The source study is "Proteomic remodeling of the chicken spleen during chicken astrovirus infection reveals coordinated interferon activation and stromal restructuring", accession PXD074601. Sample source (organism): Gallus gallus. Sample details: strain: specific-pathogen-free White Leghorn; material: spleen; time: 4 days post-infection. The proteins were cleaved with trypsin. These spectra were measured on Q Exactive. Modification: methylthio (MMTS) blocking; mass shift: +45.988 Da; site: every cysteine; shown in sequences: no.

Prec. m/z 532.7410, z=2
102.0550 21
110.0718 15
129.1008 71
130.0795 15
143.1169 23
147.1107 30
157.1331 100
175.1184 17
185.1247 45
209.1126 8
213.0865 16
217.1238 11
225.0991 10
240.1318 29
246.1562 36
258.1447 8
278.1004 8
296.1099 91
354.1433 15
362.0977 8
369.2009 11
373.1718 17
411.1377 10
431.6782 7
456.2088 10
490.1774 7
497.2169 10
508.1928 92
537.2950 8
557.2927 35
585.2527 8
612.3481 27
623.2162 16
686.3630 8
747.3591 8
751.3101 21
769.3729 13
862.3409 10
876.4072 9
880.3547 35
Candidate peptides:
1. ALEKDPDCK: confident
Monoisotopic mass: 1063.4678 Da | Bonds covered: 7 of 8 | Source protein: Lymphocyte cytosolic protein 1 (LCP1, A0A8V0XLM7) | Position in protein: 169-177 | Taxon: Gallus gallus | Precursor neutral mass: 1063.467 Da
Annotated peaks:
mz,ion
102.0550,E immonium
129.1008,y1-H2O
147.1107,y1
157.1331,a2
213.0865,int. DP
258.1447,int. EK
278.1004,y2-H2O
296.1099,y2
373.1718,int. EKD
411.1377,y3
431.6782,y7-H2O^2
456.2088,int. KDPD
490.1774,y4-H2O
508.1928,y4
557.2927,b5
623.2162,y5
751.3101,y6
769.3729,b7
862.3409,y7-H2O
880.3547,y7